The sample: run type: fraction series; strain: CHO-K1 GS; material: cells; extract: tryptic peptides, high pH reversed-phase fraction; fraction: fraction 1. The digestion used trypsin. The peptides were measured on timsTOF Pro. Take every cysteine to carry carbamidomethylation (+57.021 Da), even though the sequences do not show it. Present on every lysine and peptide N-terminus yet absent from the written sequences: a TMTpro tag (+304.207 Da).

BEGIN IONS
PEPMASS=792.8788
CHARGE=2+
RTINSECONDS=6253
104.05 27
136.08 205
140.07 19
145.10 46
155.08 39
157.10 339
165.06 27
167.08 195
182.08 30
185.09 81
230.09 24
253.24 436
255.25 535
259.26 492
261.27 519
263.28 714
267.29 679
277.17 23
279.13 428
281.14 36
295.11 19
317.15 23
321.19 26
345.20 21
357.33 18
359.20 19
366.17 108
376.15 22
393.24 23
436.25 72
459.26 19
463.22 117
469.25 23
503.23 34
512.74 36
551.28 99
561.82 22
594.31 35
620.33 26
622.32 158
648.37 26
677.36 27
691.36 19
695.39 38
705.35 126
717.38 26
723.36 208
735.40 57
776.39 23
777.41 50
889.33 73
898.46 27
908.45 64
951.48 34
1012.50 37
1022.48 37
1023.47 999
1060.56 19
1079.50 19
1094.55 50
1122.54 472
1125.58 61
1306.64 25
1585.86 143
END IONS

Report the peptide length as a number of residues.
It has 12 residues.

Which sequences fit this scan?
MDATANDVPSPY
Confidence: very high, 99%

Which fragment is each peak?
{"1023.47": "b7", "1122.54": "b8", "279.13": "y2", "723.36": "b4", "136.08": "immonium Y", "622.32": "b3", "705.35": "b4-H2O", "463.22": "y4", "366.17": "y3", "551.28": "b2", "436.25": "b1", "908.45": "b6", "1094.55": "a8", "182.08": "y1", "104.05": "immonium M", "1306.64": "b10", "776.39": "b5-H2O"}

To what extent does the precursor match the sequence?
By calculation the m/z is 792.8804, which means an error of -2.0 ppm.

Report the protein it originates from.
Protein disulfide-isomerase (Pdia3, Q91Z81), residues 434 to 445 (other genes whose proteins hold it: 2).

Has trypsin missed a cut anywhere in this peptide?
Zero.